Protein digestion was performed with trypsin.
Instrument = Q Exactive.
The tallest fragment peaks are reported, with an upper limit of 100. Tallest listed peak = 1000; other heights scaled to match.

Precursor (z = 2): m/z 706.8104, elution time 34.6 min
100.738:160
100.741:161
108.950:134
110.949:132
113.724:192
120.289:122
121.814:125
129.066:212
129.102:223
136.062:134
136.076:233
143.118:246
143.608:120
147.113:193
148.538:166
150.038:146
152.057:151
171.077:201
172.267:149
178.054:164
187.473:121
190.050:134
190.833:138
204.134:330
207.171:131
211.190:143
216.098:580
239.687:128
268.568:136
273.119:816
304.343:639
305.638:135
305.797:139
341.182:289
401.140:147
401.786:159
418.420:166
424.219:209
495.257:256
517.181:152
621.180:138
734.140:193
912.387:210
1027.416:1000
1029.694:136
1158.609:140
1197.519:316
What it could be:
#1 TNGIDC(+57.02)QEAGYGK 99%
Precursor error: +1.7 ppm
Backbone bonds with an ion: 8 of 12
Observed mass: 1411.606 Da
Order taken from the database: T1-N2, C6-E8, G10-Y11
What each peak is:
- y(9), 1027.42
- b(3), 273.12
- b(2), 216.10
- y(2), 204.13
- y(11), 1197.52
- y(5), 495.26
- Y immonium, 136.08
- y(1)-H2O, 129.10
- y(8), 912.39
- y(4), 424.22
- y(1), 147.11